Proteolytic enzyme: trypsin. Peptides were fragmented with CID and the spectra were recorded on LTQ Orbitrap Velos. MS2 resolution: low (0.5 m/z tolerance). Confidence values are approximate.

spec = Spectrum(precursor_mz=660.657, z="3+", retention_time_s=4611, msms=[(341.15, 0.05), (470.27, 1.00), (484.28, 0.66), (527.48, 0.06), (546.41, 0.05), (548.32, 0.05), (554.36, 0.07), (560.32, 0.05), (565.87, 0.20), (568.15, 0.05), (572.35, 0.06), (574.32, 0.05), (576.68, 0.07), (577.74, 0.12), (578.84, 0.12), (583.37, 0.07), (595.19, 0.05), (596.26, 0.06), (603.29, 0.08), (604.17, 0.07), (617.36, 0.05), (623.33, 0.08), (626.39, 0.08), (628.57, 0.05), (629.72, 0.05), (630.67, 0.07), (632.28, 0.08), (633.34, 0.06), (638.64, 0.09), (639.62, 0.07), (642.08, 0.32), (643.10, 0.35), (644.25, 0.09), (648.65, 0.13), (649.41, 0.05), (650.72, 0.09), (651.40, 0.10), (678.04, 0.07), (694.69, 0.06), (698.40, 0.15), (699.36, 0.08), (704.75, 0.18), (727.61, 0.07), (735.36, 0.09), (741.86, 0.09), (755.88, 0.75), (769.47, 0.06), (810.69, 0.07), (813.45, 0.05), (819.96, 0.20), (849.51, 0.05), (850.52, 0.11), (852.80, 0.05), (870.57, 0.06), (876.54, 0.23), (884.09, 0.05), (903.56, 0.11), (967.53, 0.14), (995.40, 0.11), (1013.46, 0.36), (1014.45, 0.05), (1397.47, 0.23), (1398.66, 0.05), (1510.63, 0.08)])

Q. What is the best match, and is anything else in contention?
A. DLLTEYDYPGDDIPVVR (prob. 0.99)

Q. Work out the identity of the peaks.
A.
y4 470.27
y9 2+ 484.28
b5-H2O 554.36
y10 2+ 565.87
b5 572.35
y5 583.37
y11 2+ 623.33
b11 2+ 642.08
y6 698.40
y12 2+ 704.75
b6 735.36
b13 2+ 755.88
y13 2+ 769.47
y7 813.45
y14 2+ 819.96
b7 850.52
y8 870.57
y15 2+ 876.54
b16 2+ 903.56
y9 967.53
b8-H2O 995.40
b8 1013.46
b8 isotope 1014.45
b12 1397.47
b12 isotope 1398.66
b13 1510.63